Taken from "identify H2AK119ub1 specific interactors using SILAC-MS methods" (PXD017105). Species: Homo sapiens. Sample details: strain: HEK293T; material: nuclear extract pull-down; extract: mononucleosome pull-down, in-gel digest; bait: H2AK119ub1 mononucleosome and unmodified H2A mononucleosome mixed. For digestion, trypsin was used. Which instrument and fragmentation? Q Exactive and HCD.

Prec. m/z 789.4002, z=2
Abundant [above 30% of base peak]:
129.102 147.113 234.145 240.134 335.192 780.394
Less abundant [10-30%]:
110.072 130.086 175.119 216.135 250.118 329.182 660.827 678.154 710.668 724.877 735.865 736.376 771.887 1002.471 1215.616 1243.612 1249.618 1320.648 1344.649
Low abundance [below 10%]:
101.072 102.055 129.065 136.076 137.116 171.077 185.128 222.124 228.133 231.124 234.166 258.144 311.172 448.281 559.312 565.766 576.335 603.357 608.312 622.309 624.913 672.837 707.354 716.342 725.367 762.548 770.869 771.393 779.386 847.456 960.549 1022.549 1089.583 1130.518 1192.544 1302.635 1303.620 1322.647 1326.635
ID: EKAC[Carbamidomethyl]EIRDQITSK
Confidence: confident, 99%
Modifications: carbamidomethylation on C4 | Chemical formula: C64H112N20O24S | Calculated mass: 1576.7879 Da | Precursor mass error: -1.3 ppm | Cleavages seen: 11 of 12 | Protein's organism: Homo sapiens | Measured neutral mass: 1576.786 Da
What each peak is:
- 101.072: Imm-Q
- 102.055: a1
- 129.102: y1-H2O
- 130.086: y1-NH3
- 147.113: y1
- 216.135: y2-H2O
- 234.145: y2
- 240.134: b2-H2O
- 258.144: b2
- 311.172: b3-H2O
- 329.182: b3
- 335.192: y3
- 448.281: y4
- 559.312: y5-NH3
- 565.766: b9(2+)
- 576.335: y5
- 622.309: b10(2+)
- 660.827: y11(2+)
- 672.837: b11(2+)
- 707.354: b12-H2O(2+)
- 716.342: b12(2+)
- 724.877: y12(2+)
- 780.394: prec-H2O(2+)
- 847.456: y7
- 960.549: y8
- 1002.471: b8
- 1089.583: y9
- 1130.518: b9
- 1215.616: a10
- 1243.612: b10
- 1249.618: y10
- 1302.635: y11-H2O
- 1303.620: y11-NH3
- 1320.648: y11
- 1326.635: b11-H2O
- 1344.649: b11